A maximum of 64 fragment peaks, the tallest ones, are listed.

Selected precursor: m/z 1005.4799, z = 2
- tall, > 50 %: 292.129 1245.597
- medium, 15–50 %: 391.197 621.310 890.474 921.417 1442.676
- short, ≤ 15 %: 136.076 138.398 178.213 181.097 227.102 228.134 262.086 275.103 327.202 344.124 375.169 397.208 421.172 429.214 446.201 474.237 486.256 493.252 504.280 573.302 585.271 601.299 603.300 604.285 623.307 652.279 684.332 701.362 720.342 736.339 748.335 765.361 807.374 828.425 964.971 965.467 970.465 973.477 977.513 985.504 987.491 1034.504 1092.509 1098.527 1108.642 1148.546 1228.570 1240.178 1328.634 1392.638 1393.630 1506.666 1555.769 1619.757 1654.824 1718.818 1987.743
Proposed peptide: YQVLNM(ox)PNLNADQRNGF (confident, 99%)
Mods: oxidation on M6 | Molecular formula: C86H132N26O28S | Monoisotopic mass: 2008.9425 Da | Error: +1.4 ppm | Cleavages seen: 12 of 16 | From protein: Immunoglobulin G-binding protein A (spa, P38507) | Position in protein: 48-64 | Taxon: Staphylococcus aureus | Measured neutral mass: 2008.945 Da
Annotation:
- imm Y, 136.076
- QV internal, 228.134
- NM(ox) internal, 262.086
- b2-NH3, 275.103
- b2, 292.129
- VLN internal, 327.202
- LNM(ox) internal, 375.169
- b3, 391.197
- VLNM(ox) internal, 474.237
- y4, 493.252
- b4, 504.280
- b5-NH3, 601.299
- y5-NH3, 604.285
- y5, 621.310
- y11^2, 623.307
- b6-CH4SO, 701.362
- y6, 736.339
- b6-NH3, 748.335
- b6, 765.361
- y7, 807.374
- y8, 921.417
- prec-CH4SO^2, 973.477
- y9, 1034.504
- y10, 1148.546
- y11-NH3, 1228.570
- y11, 1245.597
- y12-CH4SO, 1328.634
- y12, 1392.638
- y12 13C, 1393.630
- y13-CH4SO, 1442.676
- y13, 1506.666
- y14-CH4SO, 1555.769
- y14, 1619.757
- y15-CH4SO, 1654.824
- y15, 1718.818

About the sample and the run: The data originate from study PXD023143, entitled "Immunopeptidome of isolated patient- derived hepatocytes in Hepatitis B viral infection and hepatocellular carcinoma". The sample under study is from Homo sapiens. The sample: extract: HLA-I bound peptides (immunoprecipitation). Protease: none. Instrument used: Orbitrap Fusion Lumos. Fragmentation used: HCD.